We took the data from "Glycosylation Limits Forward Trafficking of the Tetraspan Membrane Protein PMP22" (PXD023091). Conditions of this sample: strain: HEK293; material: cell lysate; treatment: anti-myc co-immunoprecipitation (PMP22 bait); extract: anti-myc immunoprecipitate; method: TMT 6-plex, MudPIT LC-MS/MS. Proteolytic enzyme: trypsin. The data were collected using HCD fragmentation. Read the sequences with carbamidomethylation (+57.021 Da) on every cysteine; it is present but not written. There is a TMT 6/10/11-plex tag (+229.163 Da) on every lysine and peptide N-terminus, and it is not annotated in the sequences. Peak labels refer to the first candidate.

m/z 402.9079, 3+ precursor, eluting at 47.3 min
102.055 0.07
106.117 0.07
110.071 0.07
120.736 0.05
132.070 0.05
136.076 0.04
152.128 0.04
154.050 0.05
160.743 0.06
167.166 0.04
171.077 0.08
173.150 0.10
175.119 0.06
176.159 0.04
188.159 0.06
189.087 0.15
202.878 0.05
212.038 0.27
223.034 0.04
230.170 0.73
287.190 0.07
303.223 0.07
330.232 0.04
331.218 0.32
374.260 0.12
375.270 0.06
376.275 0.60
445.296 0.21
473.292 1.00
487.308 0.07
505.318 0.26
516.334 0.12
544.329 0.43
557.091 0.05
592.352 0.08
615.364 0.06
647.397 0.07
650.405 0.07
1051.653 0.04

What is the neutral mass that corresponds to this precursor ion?
1205.702 Da. Working: subtract the proton mass 1.00728 from the m/z, then multiply by 3.

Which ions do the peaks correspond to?
102.055 -> Imm-E | 230.170 -> intact tag | 303.223 -> a1 | 331.218 -> b1 | 374.260 -> a2 | 376.275 -> y1 | 445.296 -> a3 | 473.292 -> b3 | 487.308 -> y2-H2O | 505.318 -> y2 | 516.334 -> a4 | 544.329 -> b4 | 592.352 -> y3 | 615.364 -> b5

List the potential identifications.
TAAAASEK - 99%